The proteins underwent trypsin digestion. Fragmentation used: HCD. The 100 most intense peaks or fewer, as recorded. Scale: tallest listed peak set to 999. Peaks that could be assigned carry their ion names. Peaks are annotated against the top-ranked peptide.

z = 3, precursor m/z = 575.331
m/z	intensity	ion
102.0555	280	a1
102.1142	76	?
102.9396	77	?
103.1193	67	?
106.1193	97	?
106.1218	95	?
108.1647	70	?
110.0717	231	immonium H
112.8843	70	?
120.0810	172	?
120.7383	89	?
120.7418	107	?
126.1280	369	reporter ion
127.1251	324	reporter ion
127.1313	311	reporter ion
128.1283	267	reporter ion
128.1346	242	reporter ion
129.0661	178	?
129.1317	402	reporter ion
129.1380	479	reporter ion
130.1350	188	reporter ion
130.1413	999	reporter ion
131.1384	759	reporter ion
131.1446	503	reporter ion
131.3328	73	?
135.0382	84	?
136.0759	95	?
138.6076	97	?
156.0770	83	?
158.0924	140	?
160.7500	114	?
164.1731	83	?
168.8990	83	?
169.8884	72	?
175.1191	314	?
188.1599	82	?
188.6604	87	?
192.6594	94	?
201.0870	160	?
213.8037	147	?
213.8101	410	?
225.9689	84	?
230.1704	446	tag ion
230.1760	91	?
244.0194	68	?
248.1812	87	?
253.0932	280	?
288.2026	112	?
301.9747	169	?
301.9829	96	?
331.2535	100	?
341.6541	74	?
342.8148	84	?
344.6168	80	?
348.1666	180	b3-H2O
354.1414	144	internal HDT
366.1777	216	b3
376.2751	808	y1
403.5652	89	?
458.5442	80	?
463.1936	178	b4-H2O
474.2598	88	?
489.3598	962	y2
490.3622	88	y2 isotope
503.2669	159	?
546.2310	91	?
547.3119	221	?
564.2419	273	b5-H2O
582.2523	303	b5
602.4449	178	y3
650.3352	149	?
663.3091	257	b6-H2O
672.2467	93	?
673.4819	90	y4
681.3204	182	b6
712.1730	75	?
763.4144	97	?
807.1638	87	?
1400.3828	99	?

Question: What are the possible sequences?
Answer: EVHDTVLGAEALLK[+229.1629] [99%]

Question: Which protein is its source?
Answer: Protein SDA1 homolog (Mys45A, Q7KKH3), residues 471 to 484.

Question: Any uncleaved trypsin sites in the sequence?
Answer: Missed sites: 0.

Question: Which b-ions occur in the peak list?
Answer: b3, b5 and b6.